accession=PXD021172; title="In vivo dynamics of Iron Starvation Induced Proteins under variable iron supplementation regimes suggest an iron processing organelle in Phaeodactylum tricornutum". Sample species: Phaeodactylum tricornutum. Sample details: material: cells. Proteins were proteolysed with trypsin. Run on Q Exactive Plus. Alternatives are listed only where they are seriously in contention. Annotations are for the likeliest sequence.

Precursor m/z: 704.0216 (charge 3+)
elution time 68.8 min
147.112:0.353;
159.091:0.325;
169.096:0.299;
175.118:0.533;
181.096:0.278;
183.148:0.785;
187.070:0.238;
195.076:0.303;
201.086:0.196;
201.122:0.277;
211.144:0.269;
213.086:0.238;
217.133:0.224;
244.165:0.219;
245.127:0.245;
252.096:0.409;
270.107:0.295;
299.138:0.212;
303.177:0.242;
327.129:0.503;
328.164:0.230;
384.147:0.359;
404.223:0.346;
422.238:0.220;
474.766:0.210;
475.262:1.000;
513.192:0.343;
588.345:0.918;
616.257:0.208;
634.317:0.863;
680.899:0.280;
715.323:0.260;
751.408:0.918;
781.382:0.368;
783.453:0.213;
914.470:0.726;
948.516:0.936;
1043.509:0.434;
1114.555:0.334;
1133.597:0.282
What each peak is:
ion	m/z
y1	175.12
y2	303.18
y3	404.22
y4	475.26
y5	588.35
y6	751.41
y7	914.47
y8	1043.51
y9	1114.56
b7	715.32
Suggested sequence: VDTDVNAPALAEYYLATQR
Confidence: 99%
Theoretical neutral mass: 2109.0378 Da; Explained intensity: 36%; Bond coverage: 10 of 18; Species: Phaeodactylum tricornutum; Residues whose order the peaks leave open: V1-A7, P8-L10